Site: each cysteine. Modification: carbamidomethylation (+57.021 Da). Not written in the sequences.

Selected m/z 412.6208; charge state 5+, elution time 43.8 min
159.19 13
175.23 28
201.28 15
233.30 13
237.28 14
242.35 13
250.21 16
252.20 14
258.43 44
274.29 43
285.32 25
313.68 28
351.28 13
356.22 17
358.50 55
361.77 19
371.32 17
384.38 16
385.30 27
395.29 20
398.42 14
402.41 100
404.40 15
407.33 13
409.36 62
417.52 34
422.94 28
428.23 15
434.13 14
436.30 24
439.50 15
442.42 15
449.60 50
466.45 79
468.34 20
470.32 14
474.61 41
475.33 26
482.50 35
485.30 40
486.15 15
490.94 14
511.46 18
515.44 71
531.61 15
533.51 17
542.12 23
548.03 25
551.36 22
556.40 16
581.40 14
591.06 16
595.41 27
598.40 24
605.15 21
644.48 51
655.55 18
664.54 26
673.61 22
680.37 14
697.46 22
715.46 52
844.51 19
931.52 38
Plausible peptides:
- QMKNIVHNYSEAEIKVR: 99%
Mods: none
Bonds covered: 12 of 16
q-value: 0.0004
Measured neutral mass: 2058.068 Da
Order not shown by the fragments: Q1-I5
Fragment matches:
159.19 13 ?
175.23 28 y1
201.28 15 ?
233.30 13 ?
237.28 14 ?
242.35 13 ?
250.21 16 ?
252.20 14 ?
258.43 44 y4++
274.29 43 y2
285.32 25 ?
313.68 28 ?
351.28 13 ?
356.22 17 ?
358.50 55 y6++
361.77 19 ?
371.32 17 ?
384.38 16 y3-H2O
385.30 27 y3-NH3
395.29 20 ?
398.42 14 ?
402.41 100 y3
404.40 15 ?
407.33 13 ?
409.36 62 p-H2O^5
417.52 34 ?
422.94 28 y7++
428.23 15 ?
434.13 14 ?
436.30 24 ?
439.50 15 ?
442.42 15 ?
449.60 50 ?
466.45 79 y8++
468.34 20 ?
470.32 14 ?
474.61 41 ?
475.33 26 ?
482.50 35 y12+++
485.30 40 b4-NH3
486.15 15 b4-NH3 M+1
490.94 14 ?
511.46 18 ?
515.44 71 y4
531.61 15 ?
533.51 17 ?
542.12 23 ?
548.03 25 y9++
551.36 22 ?
556.40 16 ?
581.40 14 ?
591.06 16 ?
595.41 27 ?
598.40 24 b5-NH3
605.15 21 y10++
644.48 51 y5
655.55 18 ?
664.54 26 ?
673.61 22 y11++
680.37 14 ?
697.46 22 b6-NH3 or y6-H2O
715.46 52 y6
844.51 19 y7
931.52 38 y8

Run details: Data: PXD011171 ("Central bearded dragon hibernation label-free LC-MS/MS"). The biological material was derived from Pogona vitticeps. The protease used was trypsin. Note that the instrument was Orbitrap Fusion Lumos. Fragment m/z values are accurate only to about 0.5.